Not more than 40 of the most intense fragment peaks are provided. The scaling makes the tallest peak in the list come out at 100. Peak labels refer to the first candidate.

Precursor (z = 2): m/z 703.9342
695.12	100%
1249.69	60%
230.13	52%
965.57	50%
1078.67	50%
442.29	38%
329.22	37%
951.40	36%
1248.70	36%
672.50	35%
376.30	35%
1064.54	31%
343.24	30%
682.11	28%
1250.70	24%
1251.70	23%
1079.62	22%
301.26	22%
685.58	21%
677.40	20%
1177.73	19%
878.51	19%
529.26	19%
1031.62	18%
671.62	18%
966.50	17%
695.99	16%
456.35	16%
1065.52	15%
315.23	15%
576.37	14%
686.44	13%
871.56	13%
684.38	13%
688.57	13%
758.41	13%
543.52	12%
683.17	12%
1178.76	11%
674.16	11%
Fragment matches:
y1 +K[TMT6plex] 376.30
y3 +SL 576.37
y4 +T 677.40
y6 +SN 878.51
y7 +S 965.57
y8 +I 1078.67
b1 +[TMT6plex]-V 329.22
b2 +I 442.29
b3 +S 529.26
b8 1031.62
a1 301.26
p-H2O++ 695.12
y7 13C 966.50
y8 13C 1079.62
Best candidate: [TMT6plex]-VISSNTSLK[TMT6plex]
Confidence: 99%
Error: -0.6 ppm
Matched intensity: 44%
Backbone bonds with an ion: 6 of 8
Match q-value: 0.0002
Protein's organism: Homo sapiens
Precursor neutral mass: 1405.854 Da
Residues the ladder does not order: S4-N5, S7-L8

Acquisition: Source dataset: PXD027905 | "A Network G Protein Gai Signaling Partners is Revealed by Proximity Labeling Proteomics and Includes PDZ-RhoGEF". The origin of the sample is Homo sapiens. The sample was digested using trypsin. Recorded with CID fragmentation (instrument: Orbitrap Fusion). Expect fragment mass errors of up to 0.5 m/z.